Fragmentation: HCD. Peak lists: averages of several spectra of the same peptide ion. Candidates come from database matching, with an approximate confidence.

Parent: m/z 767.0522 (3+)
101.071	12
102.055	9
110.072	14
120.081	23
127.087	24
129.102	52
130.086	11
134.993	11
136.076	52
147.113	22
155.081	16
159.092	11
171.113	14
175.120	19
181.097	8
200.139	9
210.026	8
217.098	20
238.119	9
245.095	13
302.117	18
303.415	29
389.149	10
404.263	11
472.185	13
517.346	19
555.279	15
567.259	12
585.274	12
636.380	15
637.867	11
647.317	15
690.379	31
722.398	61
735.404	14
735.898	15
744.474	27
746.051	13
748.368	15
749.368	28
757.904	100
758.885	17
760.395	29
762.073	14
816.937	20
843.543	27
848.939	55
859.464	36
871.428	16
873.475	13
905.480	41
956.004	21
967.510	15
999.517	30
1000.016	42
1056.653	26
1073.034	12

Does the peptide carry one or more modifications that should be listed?
Yes. To be listed: oxidation on M3 and oxidation on M12.

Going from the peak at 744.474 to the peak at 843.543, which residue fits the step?
They sit 99.069 apart, and that matches valine (V) (residue mass 99.068).

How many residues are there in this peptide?
22 residues.

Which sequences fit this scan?
GPM[Oxidation]STLYGSDAM[Oxidation]GGVVNIITRK, secure

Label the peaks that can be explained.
{"147.113": "y(1)", "404.263": "y(3)", "517.346": "y(4)", "744.474": "y(6)", "843.543": "y(7)", "1056.653": "y(10)", "637.867": "y(12)^2+", "848.939": "y(16)^2+", "905.480": "y(17)^2+", "956.004": "y(18)^2+", "999.517": "y(19)^2+", "1073.034": "y(20)^2+", "155.081": "b(2)", "302.117": "b(3)", "389.149": "b(4)", "129.102": "y(1)-H2O", "130.086": "y(1)-NH3", "816.937": "y(16)-CH4SO^2+", "873.475": "y(17)-CH4SO^2+", "967.510": "y(19)-CH4SO^2+", "238.119": "b(3)-CH4SO", "472.185": "b(5)-H2O", "585.274": "b(6)-H2O", "127.087": "a(2)", "136.076": "imm. Y", "1000.016": "y(19)^2+ 13C"}

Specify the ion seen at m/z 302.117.
m/z 302.117: b(3), the first 3 residues (GPM), charge 1+.